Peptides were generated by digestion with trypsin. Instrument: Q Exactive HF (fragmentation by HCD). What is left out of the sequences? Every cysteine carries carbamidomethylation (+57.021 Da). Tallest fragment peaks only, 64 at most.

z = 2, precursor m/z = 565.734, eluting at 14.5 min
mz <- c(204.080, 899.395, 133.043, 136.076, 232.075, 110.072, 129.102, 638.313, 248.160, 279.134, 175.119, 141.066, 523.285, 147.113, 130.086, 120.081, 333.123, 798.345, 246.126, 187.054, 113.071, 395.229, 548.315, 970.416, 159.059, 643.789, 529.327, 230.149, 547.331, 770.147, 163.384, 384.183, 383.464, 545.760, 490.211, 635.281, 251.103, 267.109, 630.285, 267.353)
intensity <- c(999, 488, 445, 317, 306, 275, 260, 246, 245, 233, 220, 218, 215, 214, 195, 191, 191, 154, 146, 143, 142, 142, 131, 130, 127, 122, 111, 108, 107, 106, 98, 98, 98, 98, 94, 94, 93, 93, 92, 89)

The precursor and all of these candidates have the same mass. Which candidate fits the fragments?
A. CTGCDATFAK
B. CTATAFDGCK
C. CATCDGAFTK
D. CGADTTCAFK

C, sequence CATCDGAFTK. Matches among the b and y ions: 2 for A, 4 for B, 9 for C and 2 for D.

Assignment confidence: firm, 99%
Marked peaks: a2 204.080 | y8 899.395 | a1 133.043 | b2 232.075 | y1-H2O 129.102 | y6 638.313 | y2 248.160 | y5 523.285 | y1 147.113 | y1-NH3 130.086 | immonium F 120.081 | b3 333.123 | y7 798.345 | y3 395.229 | y2-H2O 230.149